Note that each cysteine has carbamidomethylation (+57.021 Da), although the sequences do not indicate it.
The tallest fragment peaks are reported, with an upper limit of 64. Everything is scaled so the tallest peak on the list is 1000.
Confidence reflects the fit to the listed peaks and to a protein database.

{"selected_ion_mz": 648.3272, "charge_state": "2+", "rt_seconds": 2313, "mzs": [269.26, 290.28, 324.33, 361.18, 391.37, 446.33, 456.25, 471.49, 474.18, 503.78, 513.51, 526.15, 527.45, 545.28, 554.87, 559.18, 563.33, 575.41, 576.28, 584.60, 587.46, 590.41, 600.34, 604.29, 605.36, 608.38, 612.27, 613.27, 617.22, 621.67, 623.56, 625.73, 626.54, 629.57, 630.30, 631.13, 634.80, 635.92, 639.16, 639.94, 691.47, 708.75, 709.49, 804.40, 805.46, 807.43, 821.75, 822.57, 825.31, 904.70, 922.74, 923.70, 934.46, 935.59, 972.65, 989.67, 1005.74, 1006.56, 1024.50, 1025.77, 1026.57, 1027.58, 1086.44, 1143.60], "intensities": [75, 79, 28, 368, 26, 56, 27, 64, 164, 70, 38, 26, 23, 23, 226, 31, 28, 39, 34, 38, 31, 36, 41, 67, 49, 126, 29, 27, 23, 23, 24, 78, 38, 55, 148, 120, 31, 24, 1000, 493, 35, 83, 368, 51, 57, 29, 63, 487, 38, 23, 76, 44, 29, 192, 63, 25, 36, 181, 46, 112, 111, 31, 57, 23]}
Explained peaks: 324.33 y3 | 471.49 y4 | 608.38 y5 | 709.49 y6 | 822.57 y7 | 935.59 y8 | 1006.56 y9 | 290.28 b2 | 361.18 b3 | 474.18 b4 | 587.46 b5 | 972.65 b8 | 1086.44 b9 | 1143.60 b10 | 691.47 y6-H2O | 805.46 y7-NH3 | 989.67 y9-NH3 | 456.25 b4-H2O | 807.43 b7-H2O | 446.33 a4 | 639.16 p-H2O²⁺
Proposed peptide: CEAIITHFNGK(+6.02) (prob. 99%)
Formula: C50[13C]6H88N16O17S; Calculated monoisotopic mass: 1294.6435 Da; Matched intensity: 56%; Backbone bonds with an ion: 9 of 10; From protein: RNA-binding motif, single-stranded-interacting protein 2 (Rbms2, Q8VC70); Neutral mass: 1294.640 Da; Residues whose order the peaks leave open: C1-E2

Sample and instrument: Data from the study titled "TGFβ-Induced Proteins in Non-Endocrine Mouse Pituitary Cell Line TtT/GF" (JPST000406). The biological source of the sample is Mus musculus. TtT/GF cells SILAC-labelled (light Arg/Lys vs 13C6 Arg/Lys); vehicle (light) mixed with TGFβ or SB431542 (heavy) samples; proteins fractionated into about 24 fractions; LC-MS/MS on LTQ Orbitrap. The proteins were cleaved with trypsin. Mass spectrometer used: LTQ Orbitrap. Fragments were measured at unit resolution, so match them within 0.5 m/z.